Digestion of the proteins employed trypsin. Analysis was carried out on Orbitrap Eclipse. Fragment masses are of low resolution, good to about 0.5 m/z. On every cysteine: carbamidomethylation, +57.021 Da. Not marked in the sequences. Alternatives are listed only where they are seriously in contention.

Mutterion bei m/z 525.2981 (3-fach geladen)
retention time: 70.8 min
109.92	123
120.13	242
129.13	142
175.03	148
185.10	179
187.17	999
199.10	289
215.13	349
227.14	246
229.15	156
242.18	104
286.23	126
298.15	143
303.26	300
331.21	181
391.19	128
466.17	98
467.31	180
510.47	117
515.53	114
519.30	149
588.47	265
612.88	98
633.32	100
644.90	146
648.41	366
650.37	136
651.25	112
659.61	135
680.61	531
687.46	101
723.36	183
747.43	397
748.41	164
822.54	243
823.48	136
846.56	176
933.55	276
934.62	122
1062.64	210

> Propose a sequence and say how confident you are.
TLALLESVVETDKR 99%

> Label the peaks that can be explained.
175.03 = y1; 187.17 = a2; 215.13 = b2; 286.23 = b3; 303.26 = y2; 467.31 = y8++; 519.30 = y4; 588.47 = y10++; 644.90 = y11++; 648.41 = y5; 680.61 = y12++; 747.43 = y6; 748.41 = y6 13C; 846.56 = y7; 933.55 = y8; 934.62 = y8 13C; 1062.64 = y9

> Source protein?
EF hand domain-containing protein (TGME49_227800, S8GFP6), residues 653 to 666.

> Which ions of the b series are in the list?
b2 and b3.